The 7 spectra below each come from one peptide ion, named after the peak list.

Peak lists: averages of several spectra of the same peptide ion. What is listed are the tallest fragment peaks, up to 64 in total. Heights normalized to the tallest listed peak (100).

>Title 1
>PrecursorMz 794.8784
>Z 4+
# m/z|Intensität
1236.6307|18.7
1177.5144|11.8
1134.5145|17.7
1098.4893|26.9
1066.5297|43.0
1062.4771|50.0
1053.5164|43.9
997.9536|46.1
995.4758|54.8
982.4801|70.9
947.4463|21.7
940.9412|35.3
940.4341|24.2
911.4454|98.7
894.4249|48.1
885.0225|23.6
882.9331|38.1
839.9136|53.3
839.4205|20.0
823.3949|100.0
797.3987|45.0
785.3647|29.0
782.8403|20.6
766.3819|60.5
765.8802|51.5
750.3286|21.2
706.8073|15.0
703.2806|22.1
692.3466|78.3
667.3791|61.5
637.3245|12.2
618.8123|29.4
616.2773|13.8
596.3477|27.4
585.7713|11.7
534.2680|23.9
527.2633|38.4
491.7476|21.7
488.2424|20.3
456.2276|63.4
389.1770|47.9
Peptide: ALRPASAEDAAEDDSFFFGLATAPAHVEDR (confidence 99%)
Backbone bonds with an ion: 16 of 29
Marked peaks:
mz,ion
456.2276,b9 2+
491.7476,b10 2+
527.2633,b11 2+
534.2680,PAHVE internal
596.3477,b6
618.8123,y12 2+
667.3791,b7
692.3466,y13 2+
706.8073,b14 2+
750.3286,b15 2+
765.8802,y14 2+
766.3819,y14 2+ iso1
823.3949,y7
839.4205,y15 2+
882.9331,y16 2+
894.4249,y8
911.4454,b9
940.4341,y17 2+
940.9412,y17 2+ iso1
982.4801,b10
995.4758,y9
997.9536,y18 2+
1053.5164,b11
1062.4771,y19 2+
1066.5297,y10
1177.5144,b23 2+
1236.6307,y12

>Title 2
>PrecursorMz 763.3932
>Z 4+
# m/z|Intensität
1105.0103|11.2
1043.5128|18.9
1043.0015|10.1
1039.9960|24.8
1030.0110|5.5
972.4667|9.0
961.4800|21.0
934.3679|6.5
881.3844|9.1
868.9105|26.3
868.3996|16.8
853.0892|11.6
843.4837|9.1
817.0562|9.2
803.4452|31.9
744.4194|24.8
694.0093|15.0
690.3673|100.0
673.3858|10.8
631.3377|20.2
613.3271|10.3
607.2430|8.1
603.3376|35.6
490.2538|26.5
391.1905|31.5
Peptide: APITTFIVEPFVPHDQEYYLSIVSER (confidence 90%)
Backbone bonds with an ion: 12 of 25
Marked peaks:
mz,ion
391.1905,y3
490.2538,y4
603.3376,y5
607.2430,PHDQE internal
613.3271,b6-H2O
631.3377,b6
673.3858,PITTFI internal
690.3673,y6
744.4194,b7
803.4452,y7
843.4837,b8
868.3996,y14 2+
868.9105,y14 2+ iso1
961.4800,b17 2+
1039.9960,y17 2+
1043.0015,b18 2+
1043.5128,b18 2+ iso1

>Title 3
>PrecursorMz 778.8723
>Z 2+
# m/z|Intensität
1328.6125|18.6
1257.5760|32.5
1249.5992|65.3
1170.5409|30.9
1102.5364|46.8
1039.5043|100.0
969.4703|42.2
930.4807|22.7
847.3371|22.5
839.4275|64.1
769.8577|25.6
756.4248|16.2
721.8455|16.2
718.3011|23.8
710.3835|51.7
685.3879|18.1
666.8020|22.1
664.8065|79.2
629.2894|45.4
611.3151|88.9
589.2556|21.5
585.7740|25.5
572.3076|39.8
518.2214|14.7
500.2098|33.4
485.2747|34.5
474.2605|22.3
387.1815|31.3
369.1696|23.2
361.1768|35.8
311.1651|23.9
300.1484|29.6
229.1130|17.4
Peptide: DIASMAEEVHIADR (confidence 99%)
Backbone bonds with an ion: 10 of 13
Marked peaks:
mz,ion
229.1130,b2
300.1484,b3
361.1768,y3
369.1696,b4-H2O
387.1815,b4
474.2605,y4
500.2098,b5-H2O
518.2214,b5
585.7740,y10 2+
589.2556,b6
611.3151,y5
629.2894,y11 2+
664.8065,y12 2+
710.3835,y6
718.3011,b7
769.8577,p-H2O 2+
839.4275,y7
847.3371,b8
1039.5043,y9
1170.5409,y10
1257.5760,y11
1328.6125,y12

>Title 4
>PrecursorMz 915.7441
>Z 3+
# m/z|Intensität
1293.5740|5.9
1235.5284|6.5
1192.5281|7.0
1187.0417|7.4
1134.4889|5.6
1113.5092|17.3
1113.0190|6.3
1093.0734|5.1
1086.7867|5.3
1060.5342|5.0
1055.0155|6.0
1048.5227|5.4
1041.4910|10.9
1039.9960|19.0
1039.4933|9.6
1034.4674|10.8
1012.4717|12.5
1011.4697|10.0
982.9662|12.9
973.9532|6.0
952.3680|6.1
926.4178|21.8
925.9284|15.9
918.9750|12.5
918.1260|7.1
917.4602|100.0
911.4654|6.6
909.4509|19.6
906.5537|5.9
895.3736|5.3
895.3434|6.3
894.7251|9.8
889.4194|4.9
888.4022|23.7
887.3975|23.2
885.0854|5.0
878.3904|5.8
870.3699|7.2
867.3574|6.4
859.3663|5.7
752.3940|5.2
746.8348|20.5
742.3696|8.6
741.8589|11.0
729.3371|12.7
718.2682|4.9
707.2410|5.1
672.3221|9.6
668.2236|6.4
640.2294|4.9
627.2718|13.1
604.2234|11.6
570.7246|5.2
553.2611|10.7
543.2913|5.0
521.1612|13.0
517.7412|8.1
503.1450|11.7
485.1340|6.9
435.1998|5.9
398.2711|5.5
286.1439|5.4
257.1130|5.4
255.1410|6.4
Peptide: DGGGSM[+15.9949]FGGIGSTIAQGMAFGTGSAMAHR (confidence 90%)
Backbone bonds with an ion: 11 of 28
Marked peaks:
mz,ion
435.1998,y9-H2O 2+
503.1450,b6-H2O
517.7412,y10 2+
521.1612,b6
553.2611,y11 2+
604.2234,b7-CH4SO
640.2294,a7
668.2236,b7
672.3221,y6
707.2410,b8-H2O
718.2682,b9-CH4SO
729.3371,y7
746.8348,y15 2+
867.3574,a10
870.3699,y9-NH3
887.3975,y9
888.4022,y18-H2O 2+
895.3736,b10
925.9284,y19 2+
926.4178,y19 2+ iso1
952.3680,b11
973.9532,y20-NH3 2+
1034.4674,y10
1039.4933,y22 2+
1039.9960,y22 2+ iso1
1113.0190,y23 2+
1235.5284,b14-H2O
1293.5740,y13

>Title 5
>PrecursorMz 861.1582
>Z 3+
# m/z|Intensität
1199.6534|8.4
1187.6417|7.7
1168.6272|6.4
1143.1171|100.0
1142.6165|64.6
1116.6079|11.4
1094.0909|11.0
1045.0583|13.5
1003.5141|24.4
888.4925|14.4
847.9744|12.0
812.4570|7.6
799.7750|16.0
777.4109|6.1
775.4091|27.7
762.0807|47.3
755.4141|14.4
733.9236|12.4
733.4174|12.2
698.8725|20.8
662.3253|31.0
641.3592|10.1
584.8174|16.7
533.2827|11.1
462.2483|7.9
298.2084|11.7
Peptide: ALLPVANRPVLSYALDLLEASDLK (confidence 90%)
Backbone bonds with an ion: 11 of 23
Marked peaks:
mz,ion
298.2084,b3
462.2483,y4
533.2827,y5
662.3253,y6
733.4174,b14 2+
733.9236,b14 2+ iso1
762.0807,y21 3+
775.4091,y7
799.7750,y22 3+
888.4925,y8
1003.5141,y9
1094.0909,y20 2+
1116.6079,y10
1142.6165,y21 2+
1143.1171,y21 2+ iso1
1187.6417,y11

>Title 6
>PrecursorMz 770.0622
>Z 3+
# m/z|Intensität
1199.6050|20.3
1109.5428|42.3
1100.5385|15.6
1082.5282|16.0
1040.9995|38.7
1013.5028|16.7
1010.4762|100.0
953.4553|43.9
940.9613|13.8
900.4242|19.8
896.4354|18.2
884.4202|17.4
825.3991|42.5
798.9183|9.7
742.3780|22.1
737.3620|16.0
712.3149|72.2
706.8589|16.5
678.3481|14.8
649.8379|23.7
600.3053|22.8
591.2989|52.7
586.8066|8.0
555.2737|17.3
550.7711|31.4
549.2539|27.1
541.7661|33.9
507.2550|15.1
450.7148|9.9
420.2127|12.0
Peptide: AERPPWYLSVVGGALYEASSR (confidence 99%)
Backbone bonds with an ion: 12 of 20
Marked peaks:
mz,ion
420.2127,y4
450.7148,b7 2+
507.2550,b8 2+
541.7661,b9-H2O 2+
549.2539,y5
550.7711,b9 2+
555.2737,y11 2+
591.2989,b10-H2O 2+
600.3053,b10 2+
649.8379,b11 2+
678.3481,b12 2+
706.8589,b13 2+
712.3149,y6
737.3620,b6
742.3780,b14 2+
798.9183,b15 2+
825.3991,y7
896.4354,y8
900.4242,b7
953.4553,y9
1010.4762,y10
1013.5028,b8
1082.5282,b9-H2O
1100.5385,b9
1109.5428,y11
1199.6050,b10

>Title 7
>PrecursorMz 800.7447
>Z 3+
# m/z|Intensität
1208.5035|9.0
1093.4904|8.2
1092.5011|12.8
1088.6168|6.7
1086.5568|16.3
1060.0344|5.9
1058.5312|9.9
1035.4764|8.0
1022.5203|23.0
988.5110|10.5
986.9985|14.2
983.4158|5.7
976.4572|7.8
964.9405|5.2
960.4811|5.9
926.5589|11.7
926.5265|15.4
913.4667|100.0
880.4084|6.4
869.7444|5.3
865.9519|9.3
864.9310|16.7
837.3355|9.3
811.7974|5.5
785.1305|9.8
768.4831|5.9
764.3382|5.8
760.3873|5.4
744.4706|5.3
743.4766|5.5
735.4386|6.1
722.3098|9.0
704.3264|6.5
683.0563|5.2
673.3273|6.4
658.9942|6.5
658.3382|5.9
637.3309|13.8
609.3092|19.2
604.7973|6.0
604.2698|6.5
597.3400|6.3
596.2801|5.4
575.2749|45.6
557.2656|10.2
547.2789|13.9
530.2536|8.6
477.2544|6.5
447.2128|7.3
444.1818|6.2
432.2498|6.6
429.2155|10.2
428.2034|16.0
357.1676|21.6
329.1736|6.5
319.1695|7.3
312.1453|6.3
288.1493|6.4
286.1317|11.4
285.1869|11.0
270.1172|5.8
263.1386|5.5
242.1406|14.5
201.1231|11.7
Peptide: DLGAAFPPLLVVDPDQDPLHDR (confidence 90%)
Backbone bonds with an ion: 10 of 21
Marked peaks:
mz,ion
201.1231,a2
286.1317,b3
312.1453,VDP internal
319.1695,y5 2+
329.1736,a4
357.1676,b4
428.2034,b5
547.2789,a6
557.2656,b6-H2O
575.2749,b6
604.2698,y10 2+
637.3309,y5
864.9310,y15 2+
880.4084,y7
913.4667,y16 2+
986.9985,y17 2+
1022.5203,y18 2+
1086.5568,y20 2+
1092.5011,y9
1093.4904,y9 iso1

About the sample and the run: This sample is of Zea mays origin. MS/MS fragmentation: CID.